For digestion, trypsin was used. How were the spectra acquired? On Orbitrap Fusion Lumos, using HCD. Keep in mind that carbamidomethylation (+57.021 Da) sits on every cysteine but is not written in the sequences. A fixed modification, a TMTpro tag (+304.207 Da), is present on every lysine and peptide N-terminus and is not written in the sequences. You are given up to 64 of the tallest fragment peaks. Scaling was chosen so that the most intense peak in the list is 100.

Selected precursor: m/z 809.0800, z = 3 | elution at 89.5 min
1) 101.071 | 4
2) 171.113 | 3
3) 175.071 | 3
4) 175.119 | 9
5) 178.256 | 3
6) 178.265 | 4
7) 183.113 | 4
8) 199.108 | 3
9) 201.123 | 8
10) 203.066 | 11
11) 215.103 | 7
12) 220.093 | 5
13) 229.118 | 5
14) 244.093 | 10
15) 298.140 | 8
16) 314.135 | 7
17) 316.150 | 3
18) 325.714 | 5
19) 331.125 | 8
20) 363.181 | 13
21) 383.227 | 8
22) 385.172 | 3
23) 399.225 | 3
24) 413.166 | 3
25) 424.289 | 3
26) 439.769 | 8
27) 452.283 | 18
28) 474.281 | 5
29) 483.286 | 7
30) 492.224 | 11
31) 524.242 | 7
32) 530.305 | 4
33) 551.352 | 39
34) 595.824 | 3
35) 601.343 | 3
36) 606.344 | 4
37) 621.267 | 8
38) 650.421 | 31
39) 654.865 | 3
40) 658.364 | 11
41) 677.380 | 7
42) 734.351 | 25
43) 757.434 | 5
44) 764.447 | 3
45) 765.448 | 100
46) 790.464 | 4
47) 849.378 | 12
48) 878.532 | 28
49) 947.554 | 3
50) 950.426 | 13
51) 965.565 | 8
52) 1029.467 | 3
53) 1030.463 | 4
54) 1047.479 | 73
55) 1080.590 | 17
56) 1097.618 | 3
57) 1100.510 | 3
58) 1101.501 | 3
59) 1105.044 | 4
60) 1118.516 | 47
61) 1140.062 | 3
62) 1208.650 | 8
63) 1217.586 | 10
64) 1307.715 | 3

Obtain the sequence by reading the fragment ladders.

A neutral mass of 2424.218 Da follows from the precursor at m/z 809.0800 with charge 3+.

From the C-terminus, the y series, with water plus one proton (19.018) as its origin:
y1 175.119: +156.101 = R
y3 363.181: +188.062 = possibly G + M, or S + T
y4 492.224: +129.043 = E
y5 621.267: +129.043 = E
y6 734.351: +113.084 = L/I
y7 849.378: +115.027 = D
y8 950.426: +101.048 = T
y9 1047.479: +97.053 = P
y10 1118.516: +71.037 = A
y11 1217.586: +99.070 = V
MH+ minus the last y ion: 1207.64 = a stretch of undetermined residues

Here is the b series, read from the N-terminus and starting from a proton (1.007):
b1 452.283: +451.276 = F with the terminal +304.21
b2 551.352: +99.069 = V
b3 650.421: +99.069 = V
b4 765.448: +115.027 = D
b5 878.532: +113.084 = L/I
b6 965.565: +87.033 = S
b7 1080.590: +115.025 = D
b8 1208.650: +128.060 = Q
b9 1307.715: +99.065 = V

These singly charged ions give only part of the sequence: FVVDLSDQVAPTDLEE[188.062 Da]R. Each L may be isoleucine.

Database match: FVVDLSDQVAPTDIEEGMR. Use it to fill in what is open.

GM accounts for the 188.062 gap (calc. 188.062).
Peptide mass: 2424.217 Da (calculated).

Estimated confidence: 99%
Explained peaks: y1 175.119, y3 363.181, y4 492.224, y5 621.267, y6 734.351, y7 849.378, y8 950.426, y9 1047.479, y9 2+ 524.242, y10 1118.516, y11 1217.586, b1 452.283, b2 551.352, b3 650.421, b4 765.448, b5 878.532, b6 965.565, b7 1080.590, b8 1208.650, b9 1307.715, y9-H2O 1029.467, y10-H2O 1100.510, b6-H2O 947.554, a1 424.289, int VA 171.113, int SD-CO 175.071, int LS-H2O 183.113, int PT 199.108, int LS 201.123, int SD 203.066, int VD 215.103, int DL 229.118, int DQ 244.093, int DLS-H2O 298.140, int PTD 314.135, int DLS 316.150, int SDQ 331.125, int APTD 385.172, immonium Q 101.071, y9-H2O isotope 1030.463
Probably mixed in: VSDAISTQYPVVDHEFDAVVVGAGGAGLR (4+, m/z 809.17): y6 530.305, y7 601.343, b3 606.344, y8 658.364, b4 677.380, y9 757.434, b5 790.464